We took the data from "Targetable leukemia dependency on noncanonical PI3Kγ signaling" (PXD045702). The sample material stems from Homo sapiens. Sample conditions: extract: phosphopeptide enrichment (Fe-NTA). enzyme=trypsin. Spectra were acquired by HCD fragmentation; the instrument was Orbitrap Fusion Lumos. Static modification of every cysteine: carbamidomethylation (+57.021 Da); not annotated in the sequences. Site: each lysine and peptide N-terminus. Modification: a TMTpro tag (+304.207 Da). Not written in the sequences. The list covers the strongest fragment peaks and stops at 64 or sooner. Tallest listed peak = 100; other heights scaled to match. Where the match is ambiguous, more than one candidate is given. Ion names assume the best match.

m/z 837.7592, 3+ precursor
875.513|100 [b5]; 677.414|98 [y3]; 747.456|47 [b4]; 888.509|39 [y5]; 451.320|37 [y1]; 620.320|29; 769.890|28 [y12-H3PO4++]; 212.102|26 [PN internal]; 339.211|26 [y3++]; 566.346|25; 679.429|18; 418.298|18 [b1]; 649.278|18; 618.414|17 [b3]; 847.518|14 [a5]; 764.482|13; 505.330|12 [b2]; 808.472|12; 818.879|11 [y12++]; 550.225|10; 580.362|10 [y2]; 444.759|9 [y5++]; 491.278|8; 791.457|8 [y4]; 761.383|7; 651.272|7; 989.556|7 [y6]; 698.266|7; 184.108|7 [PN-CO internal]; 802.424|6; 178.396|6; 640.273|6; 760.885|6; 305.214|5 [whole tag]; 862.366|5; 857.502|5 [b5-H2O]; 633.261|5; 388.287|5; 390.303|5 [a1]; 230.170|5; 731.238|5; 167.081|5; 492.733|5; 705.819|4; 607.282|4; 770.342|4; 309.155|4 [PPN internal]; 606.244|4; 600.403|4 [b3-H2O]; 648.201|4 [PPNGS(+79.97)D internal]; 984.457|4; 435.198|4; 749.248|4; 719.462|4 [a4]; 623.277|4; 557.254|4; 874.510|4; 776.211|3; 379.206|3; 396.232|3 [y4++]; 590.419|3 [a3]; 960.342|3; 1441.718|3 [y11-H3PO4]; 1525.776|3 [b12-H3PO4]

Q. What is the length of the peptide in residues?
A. 17 residues in total.

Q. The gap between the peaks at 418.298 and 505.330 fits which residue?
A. The two peaks differ by 87.032; this matches serine (S), residue mass 87.032.

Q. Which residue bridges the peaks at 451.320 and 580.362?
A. Peak-to-peak difference 129.042; matches glutamate (E), residue mass 129.043.

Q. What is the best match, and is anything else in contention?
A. ISLEQPPNGS(+79.97)DTPNPEK (high, 95%) or ISLEQPPNGSDT(+79.97)PNPEK (very low, 5%)
Localization is not certain.

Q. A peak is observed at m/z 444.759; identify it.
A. m/z 444.759: y5++, the last 5 residues (PNPEK), charge 2+.

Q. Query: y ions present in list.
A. y1, y2, y3, y4, y5, y6 and y12.

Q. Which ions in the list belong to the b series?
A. b1, b2, b3, b4 and b5.